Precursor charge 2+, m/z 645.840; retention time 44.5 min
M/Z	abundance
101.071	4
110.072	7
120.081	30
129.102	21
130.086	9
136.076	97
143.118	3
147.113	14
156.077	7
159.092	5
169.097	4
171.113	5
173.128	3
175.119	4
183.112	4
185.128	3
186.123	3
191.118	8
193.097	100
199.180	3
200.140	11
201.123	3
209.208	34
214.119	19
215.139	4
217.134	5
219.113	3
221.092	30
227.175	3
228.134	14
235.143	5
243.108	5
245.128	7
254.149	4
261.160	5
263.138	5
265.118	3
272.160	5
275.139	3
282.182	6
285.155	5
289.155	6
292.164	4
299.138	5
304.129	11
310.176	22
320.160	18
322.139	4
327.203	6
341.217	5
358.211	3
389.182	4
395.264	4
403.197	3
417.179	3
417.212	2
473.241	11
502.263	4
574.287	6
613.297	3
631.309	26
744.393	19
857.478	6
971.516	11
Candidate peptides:
1) GYVNLLGTYYK [very high]
Modifications: none; Chemical formula: C62H91N13O17; Intensity explained: 73%; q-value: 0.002; Species: Macrostomum lignano; Residues the ladder does not order: G1-Y2
Matched peaks: y1 (147.113), y2 (310.176), y3 (473.241), y4 (574.287), y5 (631.309), y6 (744.393), y7 (857.478), y8 (971.516), b2 (221.092), b3 (320.160), y1-H2O (129.102), y1-NH3 (130.086), y5-H2O (613.297), b4-NH3 (417.179), a2 (193.097), a3 (292.164), internal LG-CO (143.118), internal LG (171.113), internal VN-CO (186.123), internal LL-CO (199.180), internal NL-CO (200.140), internal VN (214.119), internal LL (227.175), internal NL (228.134), internal YV-CO (235.143), internal LGT-H2O (254.149), internal YV (263.138), internal TY (265.118), internal LGT (272.160), internal GTY-H2O (304.129), internal GTY (322.139), internal VNL (327.203), internal NLL (341.217), immonium Y (136.076)

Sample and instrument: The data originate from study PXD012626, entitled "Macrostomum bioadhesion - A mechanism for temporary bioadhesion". The sample was obtained from Macrostomum lignano. The sample: strain: DV1. Peptides were produced with trypsin as the protease. Instrument used: Q Exactive. Fragmentation used: HCD.